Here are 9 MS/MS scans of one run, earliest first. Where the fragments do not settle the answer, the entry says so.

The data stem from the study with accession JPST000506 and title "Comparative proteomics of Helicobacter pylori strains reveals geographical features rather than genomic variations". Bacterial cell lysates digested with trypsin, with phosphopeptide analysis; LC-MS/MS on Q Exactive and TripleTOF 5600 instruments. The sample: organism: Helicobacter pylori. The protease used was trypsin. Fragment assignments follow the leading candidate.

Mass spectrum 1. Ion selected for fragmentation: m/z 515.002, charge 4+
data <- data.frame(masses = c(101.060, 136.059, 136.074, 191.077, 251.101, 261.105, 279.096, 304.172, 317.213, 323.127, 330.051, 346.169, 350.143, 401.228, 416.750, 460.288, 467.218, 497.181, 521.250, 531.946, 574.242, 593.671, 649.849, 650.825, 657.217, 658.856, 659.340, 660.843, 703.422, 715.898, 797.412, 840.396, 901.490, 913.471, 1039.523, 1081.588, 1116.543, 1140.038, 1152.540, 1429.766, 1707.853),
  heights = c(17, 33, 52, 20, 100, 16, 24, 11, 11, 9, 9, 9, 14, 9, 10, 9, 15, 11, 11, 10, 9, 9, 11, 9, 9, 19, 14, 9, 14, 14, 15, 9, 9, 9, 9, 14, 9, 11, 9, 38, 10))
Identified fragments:
a2: 251.101
imm(Y): 136.074
y12: 1429.766
b2: 279.096
y11 2+: 658.856
b3: 350.143
y6: 703.422
y11-H2O 2+: 649.849
y14: 1707.853
y4: 460.288
Top hit: DYADYLEQNNKKDELAK, fairly high, 90%

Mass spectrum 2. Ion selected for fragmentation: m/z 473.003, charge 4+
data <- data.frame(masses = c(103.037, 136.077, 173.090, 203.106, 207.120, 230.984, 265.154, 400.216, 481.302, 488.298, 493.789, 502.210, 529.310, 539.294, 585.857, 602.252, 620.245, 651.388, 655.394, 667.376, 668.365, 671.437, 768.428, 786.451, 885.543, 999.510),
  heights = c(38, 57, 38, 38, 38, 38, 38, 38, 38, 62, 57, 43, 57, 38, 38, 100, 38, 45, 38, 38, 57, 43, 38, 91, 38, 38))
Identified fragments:
b7-H2O: 602.252
y7: 786.451
y9 2+: 493.789
y10 2+: 529.310
y6: 671.437
y13-NH3 2+: 655.394
y7-H2O: 768.428
b2: 203.106
y11 2+: 585.857
b7: 620.245
y8: 885.543
Top hit: TTDSSAGVLATVDGRPITK, fairly high, 90%

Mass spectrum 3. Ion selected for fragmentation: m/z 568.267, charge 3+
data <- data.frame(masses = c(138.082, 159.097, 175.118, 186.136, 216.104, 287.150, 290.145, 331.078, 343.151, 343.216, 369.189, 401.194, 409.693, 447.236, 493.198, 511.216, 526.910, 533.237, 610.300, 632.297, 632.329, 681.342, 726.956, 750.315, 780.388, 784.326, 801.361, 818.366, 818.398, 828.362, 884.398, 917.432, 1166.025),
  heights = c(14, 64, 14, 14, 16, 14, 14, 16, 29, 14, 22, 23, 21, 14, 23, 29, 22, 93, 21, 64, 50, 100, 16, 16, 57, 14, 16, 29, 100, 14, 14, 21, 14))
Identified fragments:
y4: 533.237
y5: 632.297
y6: 818.366
y6 2+: 409.693
y7: 917.432
y6-NH3: 801.361
y1: 175.118
y2: 290.145
Top hit: M(ox)NAPDGIAVWVNEDR, fairly high, 90%

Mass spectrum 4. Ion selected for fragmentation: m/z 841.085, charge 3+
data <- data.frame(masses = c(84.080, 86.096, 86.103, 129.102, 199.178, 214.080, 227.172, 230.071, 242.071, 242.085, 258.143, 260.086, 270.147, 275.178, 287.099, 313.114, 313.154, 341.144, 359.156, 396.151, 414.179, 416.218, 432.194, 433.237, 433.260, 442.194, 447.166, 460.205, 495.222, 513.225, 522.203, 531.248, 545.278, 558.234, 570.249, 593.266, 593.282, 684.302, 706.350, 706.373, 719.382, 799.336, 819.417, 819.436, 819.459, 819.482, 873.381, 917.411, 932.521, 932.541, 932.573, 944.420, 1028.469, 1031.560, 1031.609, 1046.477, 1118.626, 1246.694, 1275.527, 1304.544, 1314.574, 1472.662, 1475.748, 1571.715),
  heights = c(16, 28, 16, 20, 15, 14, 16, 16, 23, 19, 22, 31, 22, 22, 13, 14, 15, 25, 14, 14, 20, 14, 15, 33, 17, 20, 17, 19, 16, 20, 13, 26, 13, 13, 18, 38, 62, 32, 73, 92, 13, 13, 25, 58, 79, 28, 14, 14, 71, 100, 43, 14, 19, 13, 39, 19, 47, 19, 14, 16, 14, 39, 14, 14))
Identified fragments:
y6: 706.373
y5: 593.282
y10: 1118.626
y9: 1031.609
b17-H2O: 1472.662
b8-H2O: 684.302
b3: 260.086
imm(L/I): 86.096
y7: 819.482
b6: 531.248
b4-H2O: 341.144
b3-H2O: 242.071
SGI internal: 258.143
y1-H2O: 129.102
b5-H2O: 442.194
b6-H2O: 513.225
b5: 460.205
b12-H2O: 1028.469
b12: 1046.477
y12: 1246.694
b7-H2O: 570.249
y4: 433.260
imm(K-NH3): 84.080
b4: 359.156
b15-H2O: 1314.574
b14: 1275.527
y14: 1475.748
y21 2+: 1031.560
NDG internal: 287.099
Top hit: DGSVTAGNSSGINDGASIVILC(cam)SAKK, fairly high, 90%

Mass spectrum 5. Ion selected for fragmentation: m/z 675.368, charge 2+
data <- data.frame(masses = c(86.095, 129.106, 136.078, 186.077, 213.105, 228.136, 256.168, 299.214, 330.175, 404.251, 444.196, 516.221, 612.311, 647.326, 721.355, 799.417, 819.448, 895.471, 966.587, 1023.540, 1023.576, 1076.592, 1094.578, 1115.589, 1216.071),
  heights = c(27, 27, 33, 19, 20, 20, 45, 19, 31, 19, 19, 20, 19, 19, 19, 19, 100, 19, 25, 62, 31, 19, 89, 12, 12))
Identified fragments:
y9: 819.448
y12: 1094.578
y11: 1023.540
b3: 256.168
a2: 129.106
imm(L/I): 86.095
GVA internal: 228.136
y12-H2O: 1076.592
Top hit: VGVAGFGGLGSMAVK, low, 60%; alternatively none of these, low, 40%

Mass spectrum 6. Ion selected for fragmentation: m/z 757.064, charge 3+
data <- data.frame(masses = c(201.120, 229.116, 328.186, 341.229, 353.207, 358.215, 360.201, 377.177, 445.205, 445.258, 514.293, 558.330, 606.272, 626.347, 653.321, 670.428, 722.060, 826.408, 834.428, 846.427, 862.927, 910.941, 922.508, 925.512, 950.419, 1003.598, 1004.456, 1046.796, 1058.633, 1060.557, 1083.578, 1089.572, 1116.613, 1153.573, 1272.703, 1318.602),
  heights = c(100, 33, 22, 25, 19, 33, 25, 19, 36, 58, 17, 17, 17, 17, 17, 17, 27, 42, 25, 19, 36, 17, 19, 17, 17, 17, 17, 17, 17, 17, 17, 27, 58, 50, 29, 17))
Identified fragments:
a2: 201.120
y4: 445.258
y10: 1116.613
b11: 1153.573
b2: 229.116
y3: 358.215
y12: 1272.703
b11-CH4SO: 1089.572
b3: 328.186
y5: 558.330
Top hit: DIVNIM(ox)ASHGVPYVAQLSPNK, fairly high, 90%

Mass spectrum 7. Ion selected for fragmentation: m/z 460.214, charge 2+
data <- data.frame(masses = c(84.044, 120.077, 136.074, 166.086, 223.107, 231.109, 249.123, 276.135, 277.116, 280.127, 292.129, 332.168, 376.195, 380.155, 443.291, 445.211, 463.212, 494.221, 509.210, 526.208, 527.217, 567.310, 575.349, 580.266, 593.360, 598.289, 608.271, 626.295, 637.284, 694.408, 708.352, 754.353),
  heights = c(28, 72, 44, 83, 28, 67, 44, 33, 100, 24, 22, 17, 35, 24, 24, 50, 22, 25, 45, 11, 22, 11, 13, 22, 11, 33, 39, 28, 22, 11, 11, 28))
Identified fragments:
b2: 277.116
y1: 166.086
a1: 120.077
b4-H2O: 445.211
imm(Y): 136.074
a2: 249.123
b5-H2O: 608.271
b3: 376.195
y2-H2O: 276.135
a5: 598.289
imm(E-H2O): 84.044
b6: 754.353
b5: 626.295
b4: 463.212
YQ internal: 292.129
y4-NH3: 527.217
Top hit: FEVSYQF, high, 99%

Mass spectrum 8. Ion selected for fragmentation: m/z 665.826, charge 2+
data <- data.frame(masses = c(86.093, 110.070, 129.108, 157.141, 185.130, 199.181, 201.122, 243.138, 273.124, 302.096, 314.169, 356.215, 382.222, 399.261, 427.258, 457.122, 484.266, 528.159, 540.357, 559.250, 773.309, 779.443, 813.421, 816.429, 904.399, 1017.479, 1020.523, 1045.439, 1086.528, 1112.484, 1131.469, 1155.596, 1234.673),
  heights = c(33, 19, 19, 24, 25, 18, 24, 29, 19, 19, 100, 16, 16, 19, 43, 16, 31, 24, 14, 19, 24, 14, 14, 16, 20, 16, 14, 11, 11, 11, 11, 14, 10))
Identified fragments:
b3: 314.169
b4: 427.258
b2: 185.130
y7-H2O: 773.309
y8: 904.399
a4: 399.261
y9: 1017.479
LEI internal: 356.215
Top hit: ALEIIGENDEDL, fairly high, 90%

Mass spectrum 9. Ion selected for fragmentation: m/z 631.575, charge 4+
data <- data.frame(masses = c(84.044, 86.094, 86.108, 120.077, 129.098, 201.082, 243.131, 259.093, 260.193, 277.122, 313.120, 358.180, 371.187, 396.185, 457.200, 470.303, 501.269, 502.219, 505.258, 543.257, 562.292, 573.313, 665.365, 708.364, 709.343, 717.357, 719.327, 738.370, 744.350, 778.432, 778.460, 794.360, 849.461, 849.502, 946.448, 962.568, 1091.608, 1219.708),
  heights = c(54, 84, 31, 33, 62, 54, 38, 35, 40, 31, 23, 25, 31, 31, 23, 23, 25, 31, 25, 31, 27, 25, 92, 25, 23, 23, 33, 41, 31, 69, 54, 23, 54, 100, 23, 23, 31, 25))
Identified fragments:
y5: 665.365
imm(L/I): 86.094
y6: 778.432
imm(E-H2O): 84.044
b2: 201.082
y7: 849.461
y2: 260.193
y9: 1091.608
QEL internal: 371.187
b7: 744.350
y8: 962.568
Top hit: AELSSQQFQGEVQELAIEEFLK, fairly high, 90%